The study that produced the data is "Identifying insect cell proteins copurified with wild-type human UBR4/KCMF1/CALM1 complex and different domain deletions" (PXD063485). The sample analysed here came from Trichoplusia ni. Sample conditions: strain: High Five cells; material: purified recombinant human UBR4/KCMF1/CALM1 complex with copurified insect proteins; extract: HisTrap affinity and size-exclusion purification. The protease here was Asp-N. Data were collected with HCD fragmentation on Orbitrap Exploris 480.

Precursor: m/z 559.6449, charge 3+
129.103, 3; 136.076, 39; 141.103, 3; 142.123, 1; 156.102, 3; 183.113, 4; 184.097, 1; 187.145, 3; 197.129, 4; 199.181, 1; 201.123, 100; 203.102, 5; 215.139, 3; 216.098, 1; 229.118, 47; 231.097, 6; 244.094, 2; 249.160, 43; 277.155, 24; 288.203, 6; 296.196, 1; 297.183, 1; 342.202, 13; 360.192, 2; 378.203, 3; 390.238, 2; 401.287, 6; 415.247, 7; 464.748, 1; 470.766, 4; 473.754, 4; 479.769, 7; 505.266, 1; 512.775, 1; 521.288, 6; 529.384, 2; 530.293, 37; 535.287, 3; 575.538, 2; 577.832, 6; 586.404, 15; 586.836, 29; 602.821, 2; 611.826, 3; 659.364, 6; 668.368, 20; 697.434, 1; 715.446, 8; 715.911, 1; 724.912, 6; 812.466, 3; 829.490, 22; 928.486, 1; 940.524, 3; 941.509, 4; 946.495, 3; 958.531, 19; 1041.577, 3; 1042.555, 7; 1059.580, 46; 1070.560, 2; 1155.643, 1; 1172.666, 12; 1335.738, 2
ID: DLLYLTENEGKLRL (confidence 0.99)
PTMs: none; Chemical formula: C75H125N19O24; Calculated monoisotopic mass: 1675.9145 Da; Explained intensity: 93%; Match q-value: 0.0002; Protein's organism: Trichoplusia ni; Order not shown by the fragments: D1-L2, R13-L14
Peak labels: a2 (201.12) | b2 (229.12) | y9 (1059.58) | internal LY-28 (249.16) | immonium Y (136.08) | y9^2 (530.29) | y10^2 (586.84) | internal LY (277.16) | y7 (829.49) | y11^2 (668.37) | y8 (958.53) | y5 (586.40) | b3 (342.20) | y10 (1172.67) | y6 (715.45) | y7^2 (415.25) | y9-17 (1042.56) | y8^2 (479.77) | y2 (288.20) | y11-18^2 (659.36) | y9-18^2 (521.29) | y12^2 (724.91) | y3 (401.29) | internal TE (231.10) | y10-18^2 (577.83) | internal TE-28 (203.10) | internal LT-18 (197.13) | y8-17 (941.51) | y8-18^2 (470.77) | y7-17 (812.47) | internal LT (215.14) | internal YLT (378.20) | internal LT-28 (187.15) | y8-18 (940.52) | y9-18 (1041.58) | y11 (1335.74) | y4 (529.38) | internal EN (244.09) | internal YLT-18 (360.19) | internal LLY (390.24) | internal EN-28 (216.10) | y10-17 (1155.64) | y6-18 (697.43) | b4 (505.27) | y12-18^2 (715.91)